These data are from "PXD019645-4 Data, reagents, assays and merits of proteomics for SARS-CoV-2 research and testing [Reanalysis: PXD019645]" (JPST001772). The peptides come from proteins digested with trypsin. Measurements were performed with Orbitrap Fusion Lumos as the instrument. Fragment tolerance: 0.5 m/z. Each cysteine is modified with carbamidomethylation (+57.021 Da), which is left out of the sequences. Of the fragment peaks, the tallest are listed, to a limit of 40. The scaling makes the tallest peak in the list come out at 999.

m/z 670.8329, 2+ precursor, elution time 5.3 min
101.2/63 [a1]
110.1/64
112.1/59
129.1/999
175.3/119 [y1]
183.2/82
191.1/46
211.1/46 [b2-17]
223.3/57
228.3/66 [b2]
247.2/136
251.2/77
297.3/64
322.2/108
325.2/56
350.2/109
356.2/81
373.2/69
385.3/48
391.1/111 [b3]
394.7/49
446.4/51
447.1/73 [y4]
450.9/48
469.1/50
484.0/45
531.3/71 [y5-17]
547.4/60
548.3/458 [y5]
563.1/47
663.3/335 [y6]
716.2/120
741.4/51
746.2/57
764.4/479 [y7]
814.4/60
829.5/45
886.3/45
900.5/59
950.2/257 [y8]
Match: KVYWTDTGTNR [99%]
Mods: none
Molecular formula: C59H89N17O19
Theoretical neutral mass: 1339.6521 Da
Explained intensity: 42%
Precursor neutral mass: 1339.651 Da
Residues whose order the peaks leave open: K1-V2, G8-N10